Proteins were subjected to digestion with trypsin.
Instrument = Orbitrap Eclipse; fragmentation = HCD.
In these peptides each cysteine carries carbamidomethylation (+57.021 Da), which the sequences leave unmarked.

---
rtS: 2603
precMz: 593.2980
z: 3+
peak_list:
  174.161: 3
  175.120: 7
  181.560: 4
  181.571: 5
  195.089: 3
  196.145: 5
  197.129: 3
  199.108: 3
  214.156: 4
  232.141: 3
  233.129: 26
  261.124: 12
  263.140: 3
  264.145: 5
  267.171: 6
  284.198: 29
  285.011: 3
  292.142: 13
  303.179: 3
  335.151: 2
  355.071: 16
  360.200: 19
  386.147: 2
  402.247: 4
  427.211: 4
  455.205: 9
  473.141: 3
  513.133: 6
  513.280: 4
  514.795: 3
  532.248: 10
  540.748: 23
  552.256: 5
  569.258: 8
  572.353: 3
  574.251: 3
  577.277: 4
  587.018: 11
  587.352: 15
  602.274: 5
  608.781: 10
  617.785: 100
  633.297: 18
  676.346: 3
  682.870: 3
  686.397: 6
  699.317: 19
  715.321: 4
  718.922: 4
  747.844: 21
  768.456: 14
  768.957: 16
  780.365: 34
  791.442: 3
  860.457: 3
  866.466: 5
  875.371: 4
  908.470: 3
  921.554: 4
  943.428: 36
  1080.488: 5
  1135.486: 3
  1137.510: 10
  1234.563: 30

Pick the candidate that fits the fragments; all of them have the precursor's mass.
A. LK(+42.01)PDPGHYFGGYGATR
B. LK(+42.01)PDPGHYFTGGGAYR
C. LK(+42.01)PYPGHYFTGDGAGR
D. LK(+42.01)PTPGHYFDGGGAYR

The answer is C. The counts of b and y ions that match are 4 for A, 4 for B, 17 for C and 4 for D.

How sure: 0.99
Fragment annotation: 175.120 [y1], 195.089 [internal GH], 232.141 [y2], 233.129 [internal PY-CO], 261.124 [internal PY], 264.145 [b4-NH3(2+)], 267.171 [b2-NH3], 284.198 [b2], 292.142 [internal PGH], 303.179 [y3], 360.200 [y4], 455.205 [internal YPGH], 532.248 [y6], 540.748 [y10(2+)], 552.256 [internal PYPGH], 569.258 [y11(2+)], 602.274 [internal PGHYF], 608.781 [y12-H2O(2+)], 617.785 [y12(2+)], 633.297 [y7], 699.317 [y13(2+)], 715.321 [internal PYPGHY], 747.844 [y14(2+)], 780.365 [y8], 943.428 [y9], 1080.488 [y10], 1137.510 [y11], 1234.563 [y12]